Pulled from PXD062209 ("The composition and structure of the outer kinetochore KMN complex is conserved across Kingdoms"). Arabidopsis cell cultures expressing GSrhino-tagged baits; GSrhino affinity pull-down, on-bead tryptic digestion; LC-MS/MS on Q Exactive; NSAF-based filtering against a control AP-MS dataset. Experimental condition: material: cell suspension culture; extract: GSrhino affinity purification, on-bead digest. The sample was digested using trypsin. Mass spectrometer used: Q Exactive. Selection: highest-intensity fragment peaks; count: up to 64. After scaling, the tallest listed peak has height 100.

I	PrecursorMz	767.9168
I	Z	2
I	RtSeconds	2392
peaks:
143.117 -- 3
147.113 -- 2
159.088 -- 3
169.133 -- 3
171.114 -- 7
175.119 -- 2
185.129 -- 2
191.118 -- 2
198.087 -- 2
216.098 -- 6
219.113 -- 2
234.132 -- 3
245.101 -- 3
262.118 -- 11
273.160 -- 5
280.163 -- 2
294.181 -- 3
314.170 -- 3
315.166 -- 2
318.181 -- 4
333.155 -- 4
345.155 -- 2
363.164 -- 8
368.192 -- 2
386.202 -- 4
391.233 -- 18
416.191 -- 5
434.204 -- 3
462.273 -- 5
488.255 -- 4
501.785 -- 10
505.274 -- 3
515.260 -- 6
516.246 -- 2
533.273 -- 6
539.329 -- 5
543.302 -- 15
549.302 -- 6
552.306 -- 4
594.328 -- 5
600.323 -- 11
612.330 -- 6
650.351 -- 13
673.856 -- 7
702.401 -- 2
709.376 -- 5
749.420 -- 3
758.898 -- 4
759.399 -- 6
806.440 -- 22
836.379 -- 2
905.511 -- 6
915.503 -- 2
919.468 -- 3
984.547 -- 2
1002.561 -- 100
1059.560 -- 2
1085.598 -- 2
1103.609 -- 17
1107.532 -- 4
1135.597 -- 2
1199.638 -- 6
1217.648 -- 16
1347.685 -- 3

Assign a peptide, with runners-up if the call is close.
{"VAFNTPVGVTSAPFK": "near certain, 99%"}

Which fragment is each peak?
y1 = 147.113, y2 = 294.181, y3 = 391.233, y4 = 462.273, y5 = 549.302, y6 = 650.351, y7 = 749.420, y8 = 806.440, y9 = 905.511, y10 = 1002.561, y10^2 = 501.785, y11 = 1103.609, y11^2 = 552.306, y12 = 1217.648, b2 = 171.114, b3 = 318.181, b5 = 533.273, y10-H2O = 984.547, y11-H2O = 1085.598, y11-H2O^2 = 543.302, y12-H2O = 1199.638, y12-H2O^2 = 600.323, y13-NH3 = 1347.685, y13-H2O^2 = 673.856, y14-H2O^2 = 709.376, b5-H2O = 515.260, b5-NH3 = 516.246, a2 = 143.117, a5 = 505.274, parent-NH3^2 = 759.399, internal AF-CO = 191.118, internal NT-H2O = 198.087, internal NT = 216.098, internal AF = 219.113, internal FN = 262.118, internal AFN = 333.155, internal FNT-H2O = 345.155, internal FNT = 363.164, internal AFNT = 434.204

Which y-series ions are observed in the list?
y1, y2, y3, y4, y5, y6, y7, y8, y9, y10, y11 and y12.

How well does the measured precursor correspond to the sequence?
The computed m/z is 767.9168; the error is therefore -0.1 ppm.

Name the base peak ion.
The ion observed at m/z 1002.561 is y10. It represents the last 10 residues (PVGVTSAPFK), charge 1+.